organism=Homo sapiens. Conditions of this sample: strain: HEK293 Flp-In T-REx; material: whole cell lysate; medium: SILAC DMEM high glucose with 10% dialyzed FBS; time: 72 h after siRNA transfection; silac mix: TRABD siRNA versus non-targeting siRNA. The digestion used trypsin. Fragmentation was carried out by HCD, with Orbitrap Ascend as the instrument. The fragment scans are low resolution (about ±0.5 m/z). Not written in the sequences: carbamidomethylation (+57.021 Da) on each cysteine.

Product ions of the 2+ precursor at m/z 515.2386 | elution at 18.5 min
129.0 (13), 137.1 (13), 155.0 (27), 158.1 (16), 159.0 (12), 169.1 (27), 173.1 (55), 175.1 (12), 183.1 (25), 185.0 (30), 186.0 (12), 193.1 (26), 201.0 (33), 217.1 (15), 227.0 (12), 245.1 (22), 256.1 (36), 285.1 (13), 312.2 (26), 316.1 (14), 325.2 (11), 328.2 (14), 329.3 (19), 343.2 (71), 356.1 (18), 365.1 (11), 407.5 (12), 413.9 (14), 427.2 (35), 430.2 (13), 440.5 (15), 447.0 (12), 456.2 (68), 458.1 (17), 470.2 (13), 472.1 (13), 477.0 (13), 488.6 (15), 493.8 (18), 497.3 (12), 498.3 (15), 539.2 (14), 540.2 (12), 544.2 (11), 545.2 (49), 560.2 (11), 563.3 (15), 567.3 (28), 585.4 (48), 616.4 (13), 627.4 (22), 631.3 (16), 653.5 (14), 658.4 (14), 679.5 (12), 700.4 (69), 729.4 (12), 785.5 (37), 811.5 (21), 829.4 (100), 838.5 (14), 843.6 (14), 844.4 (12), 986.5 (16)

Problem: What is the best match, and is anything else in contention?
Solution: EAEDELSAR[+10.0083] (99%)

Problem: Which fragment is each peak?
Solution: a2 173.1; b2-H2O 183.1; y1 185.0; b2 201.0; y2 256.1; b3-H2O 312.2; y3-H2O 325.2; y3 343.2; y4 456.2; y5-H2O 567.3; y5 585.4; y6 700.4; y7 829.4

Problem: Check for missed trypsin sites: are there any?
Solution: No missed sites.